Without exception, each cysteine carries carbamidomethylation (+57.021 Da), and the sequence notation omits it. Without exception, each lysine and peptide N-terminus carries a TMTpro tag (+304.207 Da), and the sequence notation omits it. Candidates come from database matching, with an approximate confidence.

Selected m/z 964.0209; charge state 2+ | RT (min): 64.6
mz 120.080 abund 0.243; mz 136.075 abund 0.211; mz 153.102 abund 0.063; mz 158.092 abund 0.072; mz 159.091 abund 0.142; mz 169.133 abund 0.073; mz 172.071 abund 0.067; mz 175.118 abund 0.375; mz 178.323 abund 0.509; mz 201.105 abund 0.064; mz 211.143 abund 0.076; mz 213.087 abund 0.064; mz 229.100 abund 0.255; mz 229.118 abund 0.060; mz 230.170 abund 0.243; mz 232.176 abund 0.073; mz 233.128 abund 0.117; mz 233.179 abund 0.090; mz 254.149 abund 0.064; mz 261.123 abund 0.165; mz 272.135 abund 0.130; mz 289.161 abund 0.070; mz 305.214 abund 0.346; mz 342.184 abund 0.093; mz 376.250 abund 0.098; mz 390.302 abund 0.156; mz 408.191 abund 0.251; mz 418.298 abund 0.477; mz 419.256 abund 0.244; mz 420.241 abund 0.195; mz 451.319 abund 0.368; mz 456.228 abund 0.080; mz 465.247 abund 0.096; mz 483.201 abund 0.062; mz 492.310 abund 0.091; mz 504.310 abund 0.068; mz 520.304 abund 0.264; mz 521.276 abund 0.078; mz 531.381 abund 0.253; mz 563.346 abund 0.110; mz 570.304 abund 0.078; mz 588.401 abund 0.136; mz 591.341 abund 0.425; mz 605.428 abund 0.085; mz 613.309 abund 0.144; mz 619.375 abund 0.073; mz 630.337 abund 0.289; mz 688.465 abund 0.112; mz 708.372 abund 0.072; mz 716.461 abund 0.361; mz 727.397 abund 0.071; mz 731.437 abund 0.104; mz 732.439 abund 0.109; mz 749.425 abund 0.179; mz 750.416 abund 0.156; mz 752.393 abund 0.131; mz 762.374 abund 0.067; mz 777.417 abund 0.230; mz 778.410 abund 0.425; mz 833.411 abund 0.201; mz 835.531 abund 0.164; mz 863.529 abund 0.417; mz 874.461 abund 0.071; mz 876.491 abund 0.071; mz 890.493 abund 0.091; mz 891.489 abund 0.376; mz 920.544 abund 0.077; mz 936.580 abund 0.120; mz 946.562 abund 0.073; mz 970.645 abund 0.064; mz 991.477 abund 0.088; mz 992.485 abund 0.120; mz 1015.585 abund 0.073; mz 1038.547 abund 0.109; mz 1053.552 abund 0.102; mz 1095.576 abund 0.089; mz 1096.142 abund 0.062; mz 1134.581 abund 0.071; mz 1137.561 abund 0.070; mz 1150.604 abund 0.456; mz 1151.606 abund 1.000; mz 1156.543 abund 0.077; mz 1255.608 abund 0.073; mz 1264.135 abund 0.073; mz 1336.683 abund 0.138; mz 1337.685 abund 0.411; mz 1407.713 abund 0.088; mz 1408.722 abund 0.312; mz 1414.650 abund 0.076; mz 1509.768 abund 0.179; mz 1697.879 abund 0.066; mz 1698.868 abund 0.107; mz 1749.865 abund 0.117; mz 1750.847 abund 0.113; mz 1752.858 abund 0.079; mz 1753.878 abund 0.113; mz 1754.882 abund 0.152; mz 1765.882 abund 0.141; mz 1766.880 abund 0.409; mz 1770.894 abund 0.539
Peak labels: F immonium at 120.08, Y immonium at 136.08, y1-17 at 158.09, W immonium at 159.09, y1 at 175.12, y2-17 at 272.14, y2 at 289.16, whole tag at 305.21, int. LPM at 342.18, int. PYF at 408.19, b1 at 419.26, int. PMLN at 456.23, a2 at 492.31, b2 at 520.30, int. PYFL at 521.28, a3 at 563.35, b3 at 591.34, y5-17 at 613.31, y5 at 630.34, a4 at 749.43, b4 at 777.42, y7 at 890.49, y8 at 1053.55, y9 at 1150.60, y10 at 1336.68, y11 at 1407.71
Top hit: NTAWPYFLPMLNR
P(correct): 90%
Mods: only the fixed ones
Calculated mass: 1926.0147 Da
Share of listed intensity explained: 29%
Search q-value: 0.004
Protein: V-type proton ATPase subunit H (ATP6V1H, Q9UI12)
Position in protein: 120-132
Taxon: Homo sapiens
Order not fixed by the main ion series: F7-L8, P9-L11

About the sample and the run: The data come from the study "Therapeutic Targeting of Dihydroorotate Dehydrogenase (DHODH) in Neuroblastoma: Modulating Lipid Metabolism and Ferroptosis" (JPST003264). The material is from Homo sapiens. The sample: strain: SK-N-BE(2)C; material: cells; medium: DMEM with 10% fetal bovine serum; mixed conditions: Regorafenib vs DMSO vehicle, DHODH shRNA knockdown vs LacZ control; fraction: fraction 7. Peptides were produced with trypsin as the protease. Acquired on Orbitrap Fusion Lumos with HCD.